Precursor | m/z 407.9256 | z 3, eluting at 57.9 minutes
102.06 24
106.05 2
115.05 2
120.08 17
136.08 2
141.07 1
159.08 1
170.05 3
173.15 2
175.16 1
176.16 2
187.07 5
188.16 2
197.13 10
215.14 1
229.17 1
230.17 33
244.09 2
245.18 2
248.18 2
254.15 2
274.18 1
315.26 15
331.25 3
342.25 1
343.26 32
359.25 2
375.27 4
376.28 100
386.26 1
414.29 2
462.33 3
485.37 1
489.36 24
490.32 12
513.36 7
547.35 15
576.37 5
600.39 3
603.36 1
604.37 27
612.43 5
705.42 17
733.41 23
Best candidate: [TMT6plex]-IFGGEIK[TMT6plex] 0.60; [TMT6plex]-LFGGEIK[TMT6plex] 0.40
The I/L forms fit the peaks equally well.
Measured neutral mass: 1220.755 Da
Explained peaks (first sequence): 376.28 [y1], 489.36 [y2], 245.18 [y2²⁺], 343.26 [b1], 490.32 [b2], 547.35 [b3], 604.37 [b4], 733.41 [b5], 359.25 [y1-NH3], 600.39 [y3-H2O], 315.26 [a1], 462.33 [a2], 576.37 [a4], 705.42 [a5], 115.05 [internal GG], 159.08 [internal GE-CO], 187.07 [internal GE], 244.09 [internal GGE], 102.06 [imm E], 120.08 [imm F], 230.17 [cleaved tag]

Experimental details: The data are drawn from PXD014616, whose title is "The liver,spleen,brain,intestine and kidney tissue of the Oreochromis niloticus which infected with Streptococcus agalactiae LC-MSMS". organism=Oreochromis niloticus niloticus. The peptides come from proteins digested with trypsin. The measurements used Q Exactive as the mass spectrometer and HCD for fragmentation.